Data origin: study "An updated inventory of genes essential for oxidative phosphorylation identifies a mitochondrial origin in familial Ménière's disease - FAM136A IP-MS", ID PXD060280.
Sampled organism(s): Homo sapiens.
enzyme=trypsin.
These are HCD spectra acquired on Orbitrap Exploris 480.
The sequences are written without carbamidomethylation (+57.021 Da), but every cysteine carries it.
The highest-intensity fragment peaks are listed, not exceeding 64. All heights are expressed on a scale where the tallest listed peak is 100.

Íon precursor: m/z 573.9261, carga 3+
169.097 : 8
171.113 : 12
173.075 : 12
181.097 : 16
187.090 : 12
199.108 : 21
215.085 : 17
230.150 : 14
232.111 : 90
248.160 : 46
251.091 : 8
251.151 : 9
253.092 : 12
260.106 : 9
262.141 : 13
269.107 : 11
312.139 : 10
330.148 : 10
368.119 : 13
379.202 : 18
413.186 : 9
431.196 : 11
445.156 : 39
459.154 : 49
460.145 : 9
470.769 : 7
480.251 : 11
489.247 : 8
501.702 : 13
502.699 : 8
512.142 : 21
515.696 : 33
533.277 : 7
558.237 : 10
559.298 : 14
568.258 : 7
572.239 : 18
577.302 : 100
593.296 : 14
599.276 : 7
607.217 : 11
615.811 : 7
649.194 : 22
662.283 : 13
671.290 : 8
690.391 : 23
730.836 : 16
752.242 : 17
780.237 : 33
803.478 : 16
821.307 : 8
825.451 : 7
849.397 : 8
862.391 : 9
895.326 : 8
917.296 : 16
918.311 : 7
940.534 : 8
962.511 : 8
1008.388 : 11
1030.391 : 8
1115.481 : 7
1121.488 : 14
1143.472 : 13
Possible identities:
1. CVDDHMHLIPTMTK with a sodium ion in place of a proton (+21.982 Da) (unlocalised): fairly confident, 90%
Measured neutral mass: 1718.756 Da
Fragment assignments: y5 577.30, a2 232.11, b7++ 459.15, y2 248.16, b6 780.24, b8++ 515.70, y6 690.39, b5 649.19, int PT 199.11, b4 512.14, b9++ 572.24, y3 379.20, a6 752.24, y7 803.48, y3-H2O++ 181.10, b7 917.30, y12++ 730.84, y2-H2O 230.15, y5-H2O 559.30, b11-H2O++ 662.28, b9 1143.47, int DH 253.09, int PT-CO 171.11, int PTMT 431.20, y4 480.25, int HM 269.11, int PTM-H2O 312.14, int PTM 330.15, b2 260.11, int HL 251.15, b8 1030.39, b11++ 671.29, y8 940.53, y8++ 470.77, precursor-NH3+++ 568.26, a9 1115.48